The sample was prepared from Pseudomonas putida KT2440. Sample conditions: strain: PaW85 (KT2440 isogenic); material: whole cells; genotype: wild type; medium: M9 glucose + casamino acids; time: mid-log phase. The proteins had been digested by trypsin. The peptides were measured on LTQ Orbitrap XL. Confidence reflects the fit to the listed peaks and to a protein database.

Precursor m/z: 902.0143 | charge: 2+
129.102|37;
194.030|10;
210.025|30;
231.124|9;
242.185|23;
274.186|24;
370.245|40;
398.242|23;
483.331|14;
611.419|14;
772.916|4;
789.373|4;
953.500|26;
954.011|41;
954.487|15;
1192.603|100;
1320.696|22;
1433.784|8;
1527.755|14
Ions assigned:
1192.60	y10
1320.70	y11 +K
1433.78	y12 +L
242.19	b2 +IK
370.25	b3 +Q
483.33	b4 +L
611.42	b5 +K
129.10	y1-H2O
772.92	y13-NH3++
Proposed sequence: IKQLKPYQVNAELMK (0.90)
Formula: C82H139N21O22S | Calculated monoisotopic mass: 1802.0124 Da | Mass error: +0.9 ppm | Share of listed intensity explained: 57% | Observed mass: 1802.014 Da | Order taken from the database: I1-K2, P6-K15